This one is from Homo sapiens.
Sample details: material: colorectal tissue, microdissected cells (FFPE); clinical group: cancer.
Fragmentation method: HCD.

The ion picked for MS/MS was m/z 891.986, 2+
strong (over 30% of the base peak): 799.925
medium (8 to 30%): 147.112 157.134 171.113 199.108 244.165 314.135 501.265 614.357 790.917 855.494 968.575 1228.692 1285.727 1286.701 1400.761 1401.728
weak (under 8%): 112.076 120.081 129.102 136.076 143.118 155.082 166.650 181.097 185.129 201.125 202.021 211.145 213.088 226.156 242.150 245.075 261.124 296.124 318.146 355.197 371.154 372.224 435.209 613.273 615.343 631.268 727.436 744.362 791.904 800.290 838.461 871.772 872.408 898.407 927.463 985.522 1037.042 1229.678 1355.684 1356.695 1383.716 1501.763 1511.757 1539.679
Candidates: {"ALPTDGPYLQILEQPK": "almost certain, 99%"}
Modified residues: none
Molecular formula: C82H131N19O25
Monoisotopic mass: 1781.9564 Da
Matched intensity: 80%
Protein match: Nuclear factor NF-kappa-B p105 subunit (NFKB1, P19838)
Residues the ladder does not order: A1-L2, P3-T4, P7-Y8
Peaks accounted for:
| m/z | ion |
|---|---|
| 129.102 | y1-H2O |
| 136.076 | Imm-Y |
| 147.112 | y1 |
| 155.082 | int GP |
| 157.134 | a2 |
| 171.113 | int PT-CO |
| 181.097 | int PT-H2O |
| 185.129 | b2 |
| 199.108 | int PT |
| 211.145 | int LP |
| 226.156 | y2-H2O |
| 242.150 | int LQ |
| 244.165 | y2 |
| 261.124 | int PY |
| 296.124 | int PTD-H2O |
| 314.135 | int PTD |
| 318.146 | int GPY |
| 355.197 | y3-NH3 |
| 371.154 | int PTDG |
| 372.224 | y3 |
| 501.265 | y4 |
| 614.357 | y5 |
| 631.268 | int PTDGPY |
| 727.436 | y6 |
| 790.917 | y14-H2O²⁺ |
| 799.925 | y14²⁺ |
| 838.461 | y7-NH3 |
| 855.494 | y7 |
| 968.575 | y8 |
| 1228.692 | y10 |
| 1285.727 | y11 |
| 1383.716 | y12-NH3 |
| 1400.761 | y12 |